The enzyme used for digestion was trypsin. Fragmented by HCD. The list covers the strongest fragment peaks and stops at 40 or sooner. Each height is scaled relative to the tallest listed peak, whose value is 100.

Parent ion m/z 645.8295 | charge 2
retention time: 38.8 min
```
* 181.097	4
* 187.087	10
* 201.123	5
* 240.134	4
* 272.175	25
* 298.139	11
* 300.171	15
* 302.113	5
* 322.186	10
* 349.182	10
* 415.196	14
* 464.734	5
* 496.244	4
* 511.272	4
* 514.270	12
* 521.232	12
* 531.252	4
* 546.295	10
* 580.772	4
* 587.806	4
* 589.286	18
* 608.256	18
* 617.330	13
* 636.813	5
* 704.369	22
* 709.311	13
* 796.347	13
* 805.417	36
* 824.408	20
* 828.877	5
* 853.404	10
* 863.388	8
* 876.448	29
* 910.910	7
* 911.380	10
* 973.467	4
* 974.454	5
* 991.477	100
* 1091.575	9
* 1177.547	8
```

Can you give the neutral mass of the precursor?
With 1.00728 as the proton mass, (m/z − 1.00728) × 2 = 1289.644 Da.

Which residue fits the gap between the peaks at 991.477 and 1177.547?
The peaks are 186.070 apart, matching tryptophan (W) with residue mass 186.079.

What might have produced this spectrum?
LWDATSANERK (99%)

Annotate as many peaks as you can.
{"272.175": "a2", "300.171": "b2", "302.113": "internal WD", "415.196": "b3", "496.244": "y9²⁺", "546.295": "y4", "580.772": "y10-NH3²⁺", "589.286": "y10²⁺", "617.330": "y5", "636.813": "precursor-H2O²⁺", "704.369": "y6", "805.417": "y7", "876.448": "y8", "973.467": "y9-H2O", "974.454": "y9-NH3", "991.477": "y9", "1177.547": "y10"}

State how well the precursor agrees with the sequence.
Error in ppm: +6.2 (calculated m/z 645.8255).

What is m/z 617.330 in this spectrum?
m/z 617.330 = y5; the last 5 residues (ANERK), charge 1+.

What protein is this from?
Apoptotic protease-activating factor 1 (APAF1, O14727), residues 769 to 779.